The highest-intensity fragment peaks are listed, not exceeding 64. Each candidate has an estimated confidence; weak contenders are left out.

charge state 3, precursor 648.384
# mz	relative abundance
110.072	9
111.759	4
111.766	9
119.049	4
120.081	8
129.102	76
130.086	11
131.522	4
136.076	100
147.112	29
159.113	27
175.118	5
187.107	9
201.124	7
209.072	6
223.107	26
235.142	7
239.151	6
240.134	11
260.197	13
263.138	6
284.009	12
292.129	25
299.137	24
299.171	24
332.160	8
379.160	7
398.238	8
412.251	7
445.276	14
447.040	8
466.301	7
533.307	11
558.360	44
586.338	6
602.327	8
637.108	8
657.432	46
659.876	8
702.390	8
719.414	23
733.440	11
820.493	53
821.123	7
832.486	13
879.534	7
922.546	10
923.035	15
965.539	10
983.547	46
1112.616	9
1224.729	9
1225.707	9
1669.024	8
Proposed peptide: VSYQKLLKYYVLNALK
Estimated probability: 99%
Calculated monoisotopic mass: 1942.1292 Da
Matched intensity: 70%
Bond coverage: 11 of 15
From protein: Pre-mRNA-processing-splicing factor 8 (PRPF8, Q6P2Q9)
Location: 445-460
Taxon: Homo sapiens
Peak labels: 129.102: y(1)-H2O+, 130.086: y(1)-NH3+, 136.076: immonium Y, 147.112: y(1)+, 159.113: a(2)+, 187.107: b(2)+, 235.142: int YV-CO, 260.197: y(2)+, 263.138: int YV, 292.129: int YQ, 299.171: int LNA, 332.160: b(3)-H2O+, 379.160: int SYQ, 398.238: int VLNA, 445.276: y(4)+, 533.307: int YQKL, 558.360: y(5)+, 657.432: y(6)+, 702.390: b(6)-NH3+, 719.414: b(6)+, 820.493: y(7)+, 832.486: b(7)+, 922.546: y(15)++, 983.547: y(8)+, 1224.729: y(10)+

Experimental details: Species sampled: Homo sapiens. Digestion: trypsin. Peptides were fragmented with HCD.